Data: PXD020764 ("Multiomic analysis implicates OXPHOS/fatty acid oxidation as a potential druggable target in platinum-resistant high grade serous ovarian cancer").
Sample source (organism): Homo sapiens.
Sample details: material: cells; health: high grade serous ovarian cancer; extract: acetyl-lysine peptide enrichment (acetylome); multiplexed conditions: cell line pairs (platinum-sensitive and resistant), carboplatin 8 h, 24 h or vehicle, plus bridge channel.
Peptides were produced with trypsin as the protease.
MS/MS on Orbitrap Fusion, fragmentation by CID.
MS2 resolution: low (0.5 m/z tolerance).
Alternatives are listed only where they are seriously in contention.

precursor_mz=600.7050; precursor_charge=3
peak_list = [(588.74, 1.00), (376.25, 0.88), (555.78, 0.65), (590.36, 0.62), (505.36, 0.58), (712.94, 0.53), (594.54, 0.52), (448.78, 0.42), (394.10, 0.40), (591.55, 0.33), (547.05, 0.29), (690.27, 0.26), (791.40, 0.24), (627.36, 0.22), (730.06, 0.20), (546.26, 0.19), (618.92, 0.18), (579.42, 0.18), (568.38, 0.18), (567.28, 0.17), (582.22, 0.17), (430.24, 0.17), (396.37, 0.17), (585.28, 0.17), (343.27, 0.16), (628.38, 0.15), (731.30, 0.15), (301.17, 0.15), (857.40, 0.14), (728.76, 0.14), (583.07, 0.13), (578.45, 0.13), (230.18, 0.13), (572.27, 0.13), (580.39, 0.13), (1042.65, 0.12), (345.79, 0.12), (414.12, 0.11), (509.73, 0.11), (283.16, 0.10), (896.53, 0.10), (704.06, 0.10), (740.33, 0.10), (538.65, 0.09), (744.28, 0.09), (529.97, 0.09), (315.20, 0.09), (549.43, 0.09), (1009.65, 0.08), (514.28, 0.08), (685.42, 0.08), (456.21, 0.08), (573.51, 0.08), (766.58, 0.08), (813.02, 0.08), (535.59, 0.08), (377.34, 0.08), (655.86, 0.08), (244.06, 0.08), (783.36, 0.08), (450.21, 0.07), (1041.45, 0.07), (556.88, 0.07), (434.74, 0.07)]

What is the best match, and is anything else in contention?
(+229.16)-SALAPNLLTSGK(+42.01)K(+229.16) - 0.99

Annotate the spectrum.
* 345.79 = y4(2+)
* 376.25 = y1
* 377.34 = y1+i
* 396.37 = y5(2+)
* 448.78 = b7(2+)
* 505.36 = b8(2+)
* 509.73 = y7(2+)
* 546.26 = y2
* 555.78 = b9(2+)
* 572.27 = b4
* 585.28 = y3-H2O
* 590.36 = b10-H2O(2+)
* 594.54 = prec-H2O(3+)
* 618.92 = b11-H2O(2+)
* 690.27 = y4
* 704.06 = b12-H2O(2+)
* 712.94 = b12(2+)
* 783.36 = b6
* 791.40 = y5
* 896.53 = b7
* 1009.65 = b8

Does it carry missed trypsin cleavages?
Missed cleavages: none.

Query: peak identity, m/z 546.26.
The ion at m/z 546.26 is y2, corresponding to the last 2 residues (KK), charge 1+.

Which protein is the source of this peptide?
DNA-directed RNA polymerase I subunit RPA34 (POLR1G, O15446), residues 163 to 175.

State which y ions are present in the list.
y1, y2, y4, y5 and y7.